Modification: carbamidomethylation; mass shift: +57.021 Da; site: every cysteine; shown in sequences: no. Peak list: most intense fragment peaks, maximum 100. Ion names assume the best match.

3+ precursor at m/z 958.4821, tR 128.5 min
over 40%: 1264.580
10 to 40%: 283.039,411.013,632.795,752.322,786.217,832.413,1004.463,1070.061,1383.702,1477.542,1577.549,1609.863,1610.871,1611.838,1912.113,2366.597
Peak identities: 632.80 -> y11 2+; 832.41 -> y7; 1004.46 -> y9; 1264.58 -> y11; 1383.70 -> b12; 1609.86 -> b14; 1610.87 -> b14 isotope
Candidates:
- VVDVCSLRPDLEILPYGDQTEIGER (60%)

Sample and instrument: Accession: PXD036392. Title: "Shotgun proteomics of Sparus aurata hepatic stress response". Sample organism: Sparus aurata. The sample: material: liver; trial: net handling; time: 45 days. Proteins were proteolysed with trypsin. Acquisition instrument: Q Exactive.